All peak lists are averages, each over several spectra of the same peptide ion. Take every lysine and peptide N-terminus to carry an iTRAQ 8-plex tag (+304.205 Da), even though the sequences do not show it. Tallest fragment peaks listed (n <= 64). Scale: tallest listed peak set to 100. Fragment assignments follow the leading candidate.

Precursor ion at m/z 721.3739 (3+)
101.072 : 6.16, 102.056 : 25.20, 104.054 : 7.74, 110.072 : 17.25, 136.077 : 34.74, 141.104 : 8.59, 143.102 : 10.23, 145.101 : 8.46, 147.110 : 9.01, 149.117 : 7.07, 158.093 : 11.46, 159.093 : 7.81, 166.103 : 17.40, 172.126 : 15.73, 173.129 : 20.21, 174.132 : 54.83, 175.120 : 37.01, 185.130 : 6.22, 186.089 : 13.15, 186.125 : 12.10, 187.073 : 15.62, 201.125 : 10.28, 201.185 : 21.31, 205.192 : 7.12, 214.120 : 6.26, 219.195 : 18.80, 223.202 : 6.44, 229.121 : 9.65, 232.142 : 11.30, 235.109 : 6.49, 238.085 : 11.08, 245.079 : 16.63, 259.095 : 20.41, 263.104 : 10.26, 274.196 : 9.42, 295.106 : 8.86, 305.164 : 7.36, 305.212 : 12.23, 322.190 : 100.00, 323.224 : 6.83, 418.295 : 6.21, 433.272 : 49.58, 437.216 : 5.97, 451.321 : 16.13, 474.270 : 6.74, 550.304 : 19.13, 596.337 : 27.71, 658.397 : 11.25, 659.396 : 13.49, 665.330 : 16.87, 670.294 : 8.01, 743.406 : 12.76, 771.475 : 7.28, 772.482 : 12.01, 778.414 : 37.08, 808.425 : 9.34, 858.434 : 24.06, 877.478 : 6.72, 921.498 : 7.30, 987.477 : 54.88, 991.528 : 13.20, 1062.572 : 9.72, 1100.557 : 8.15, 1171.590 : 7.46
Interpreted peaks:
175.120	y1
322.190	y2
437.216	y3
550.304	y4
665.330	y5
778.414	y6
877.478	y7
991.528	y8
1062.572	y9
433.272	b1
596.337	b2
743.406	b3
858.434	b4
987.477	b5
1100.557	b6
1171.590	b7
158.093	y1-NH3
305.164	y2-NH3
185.130	LA internal
186.089	AN internal
186.125	NV-CO internal
201.125	LD-CO internal
214.120	NV internal
229.121	LD internal
235.109	FD-CO internal
245.079	DE internal
263.104	FD internal
101.072	Q immonium
102.056	E immonium
136.077	Y immonium
305.212	intact tag
Candidate sequences:
#1 QYFDELANVLDIDFR - 99%
Mods: only the fixed ones; Elemental formula: C92[13C]7H148N23[15N]O30; Monoisotopic mass: 2161.0998 Da; Explained intensity: 60%; Cleavages seen: 14 of 14; Protein: Protease 3 (ptrA, P05458); Location: 387-401; Stretches of unproven order: none

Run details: The sample material stems from Escherichia coli. The peptide ions were fragmented by HCD.